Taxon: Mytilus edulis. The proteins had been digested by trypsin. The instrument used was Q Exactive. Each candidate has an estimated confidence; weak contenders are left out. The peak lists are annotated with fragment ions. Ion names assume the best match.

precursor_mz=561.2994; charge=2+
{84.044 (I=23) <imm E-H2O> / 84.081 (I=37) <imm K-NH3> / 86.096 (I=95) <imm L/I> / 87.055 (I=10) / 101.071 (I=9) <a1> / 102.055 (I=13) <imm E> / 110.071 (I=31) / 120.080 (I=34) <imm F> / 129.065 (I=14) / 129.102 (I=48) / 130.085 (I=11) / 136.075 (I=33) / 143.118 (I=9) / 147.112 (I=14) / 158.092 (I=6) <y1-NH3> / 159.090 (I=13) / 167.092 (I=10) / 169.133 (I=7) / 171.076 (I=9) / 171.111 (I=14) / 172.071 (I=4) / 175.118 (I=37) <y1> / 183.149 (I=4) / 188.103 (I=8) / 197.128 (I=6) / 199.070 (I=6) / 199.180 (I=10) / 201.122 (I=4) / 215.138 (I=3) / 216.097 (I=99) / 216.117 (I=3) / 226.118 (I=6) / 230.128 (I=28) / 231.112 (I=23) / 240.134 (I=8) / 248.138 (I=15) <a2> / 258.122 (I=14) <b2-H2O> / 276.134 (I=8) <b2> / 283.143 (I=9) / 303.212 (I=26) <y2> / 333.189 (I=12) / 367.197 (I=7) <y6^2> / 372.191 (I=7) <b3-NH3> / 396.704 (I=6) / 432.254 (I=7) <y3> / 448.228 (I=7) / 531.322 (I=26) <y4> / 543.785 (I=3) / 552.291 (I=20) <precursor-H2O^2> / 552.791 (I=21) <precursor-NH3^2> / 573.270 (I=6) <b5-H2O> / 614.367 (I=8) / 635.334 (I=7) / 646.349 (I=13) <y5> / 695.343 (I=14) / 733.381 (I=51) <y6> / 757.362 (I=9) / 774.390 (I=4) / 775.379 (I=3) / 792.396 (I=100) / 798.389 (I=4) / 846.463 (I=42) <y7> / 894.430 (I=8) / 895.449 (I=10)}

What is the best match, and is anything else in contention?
{"QFLSDVEKR": "almost certain"}

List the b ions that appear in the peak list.
b2.

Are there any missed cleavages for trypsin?
The peptide has 1, after K8.

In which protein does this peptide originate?
Proliferation-associated protein 2G4,Proliferation-associated protein A,Curved DNA-binding protein,ERBB-3 BINDING PROTEIN 1 (MEDL_14634, A0A8S3QZ18), residues 262 to 270.

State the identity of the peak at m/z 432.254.
Identity of m/z 432.254: y3 - the last 3 residues (EKR), charge 1+.